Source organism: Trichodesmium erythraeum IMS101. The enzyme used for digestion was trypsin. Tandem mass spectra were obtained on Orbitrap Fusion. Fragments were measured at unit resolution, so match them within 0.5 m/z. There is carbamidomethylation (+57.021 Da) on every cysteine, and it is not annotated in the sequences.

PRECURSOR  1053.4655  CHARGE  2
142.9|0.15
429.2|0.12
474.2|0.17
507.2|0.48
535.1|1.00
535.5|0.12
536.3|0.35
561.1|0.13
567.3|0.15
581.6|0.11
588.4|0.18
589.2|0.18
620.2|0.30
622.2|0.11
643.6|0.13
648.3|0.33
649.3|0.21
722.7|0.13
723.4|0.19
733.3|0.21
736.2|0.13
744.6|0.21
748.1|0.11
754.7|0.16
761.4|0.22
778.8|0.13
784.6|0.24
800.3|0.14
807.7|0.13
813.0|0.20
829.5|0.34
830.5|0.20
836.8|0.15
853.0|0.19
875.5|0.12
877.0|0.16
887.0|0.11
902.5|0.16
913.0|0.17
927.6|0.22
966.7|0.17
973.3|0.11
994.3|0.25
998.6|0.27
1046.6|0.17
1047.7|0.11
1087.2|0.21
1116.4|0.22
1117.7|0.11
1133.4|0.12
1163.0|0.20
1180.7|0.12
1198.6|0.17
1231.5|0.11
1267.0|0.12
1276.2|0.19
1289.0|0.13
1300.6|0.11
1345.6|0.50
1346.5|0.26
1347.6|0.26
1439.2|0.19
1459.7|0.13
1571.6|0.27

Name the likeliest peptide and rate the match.
1. (-17.03)-QGNDHLLGGDGDDQLNGGQGR - 99%

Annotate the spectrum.
474.2 is y5; 507.2 is a5; 535.1 is b5; 588.4 is y6; 620.2 is a6; 648.3 is b6; 733.3 is a7; 761.4 is b7; 800.3 is b8-18; 829.5 is y8; 830.5 is y8 M+1; 875.5 is b9; 966.7 is b20^2+; 973.3 is b10-17; 1116.4 is y11; 1231.5 is y12; 1345.6 is y14; 1346.5 is y14 M+1; 1571.6 is y16